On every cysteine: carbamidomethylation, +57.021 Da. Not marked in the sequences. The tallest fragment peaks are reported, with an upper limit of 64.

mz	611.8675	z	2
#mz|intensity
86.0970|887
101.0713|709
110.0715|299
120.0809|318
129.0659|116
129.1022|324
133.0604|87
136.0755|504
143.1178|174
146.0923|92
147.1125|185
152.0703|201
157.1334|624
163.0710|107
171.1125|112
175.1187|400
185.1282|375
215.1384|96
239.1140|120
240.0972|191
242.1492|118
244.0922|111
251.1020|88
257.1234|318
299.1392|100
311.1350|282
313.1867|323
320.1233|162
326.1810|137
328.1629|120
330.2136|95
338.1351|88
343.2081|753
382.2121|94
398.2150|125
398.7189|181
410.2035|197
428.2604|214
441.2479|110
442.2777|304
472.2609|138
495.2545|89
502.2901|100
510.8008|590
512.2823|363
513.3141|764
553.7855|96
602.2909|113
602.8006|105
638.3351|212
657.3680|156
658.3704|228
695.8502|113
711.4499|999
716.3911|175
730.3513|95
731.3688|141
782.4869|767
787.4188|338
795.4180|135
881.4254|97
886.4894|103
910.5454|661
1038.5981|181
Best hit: AIQQAVVAVPAR [99%]
Theoretical neutral mass: 1221.7194 Da; Error: +0.9 ppm; Intensity explained: 56%; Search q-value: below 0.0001
Assignments: 86.10 imm L/I, 101.07 imm Q, 143.12 internal AV-CO, 157.13 a2, 171.11 internal AV, 175.12 y1, 185.13 b2, 242.15 internal IQ, 257.12 internal QQ, 313.19 b3, 326.18 y3-NH3, 328.16 internal QQA, 343.21 y3, 441.25 b4, 442.28 y4, 495.25 b5-NH3, 512.28 b5, 513.31 y5, 711.45 y7, 782.49 y8, 910.55 y9, 1038.60 y10

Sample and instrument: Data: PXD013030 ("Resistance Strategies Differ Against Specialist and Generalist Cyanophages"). The sample: organism: Synechococcus; treatment: cyanophage infection. For digestion, trypsin was used. The fragmentation method was HCD, and the measurements were made on Q Exactive.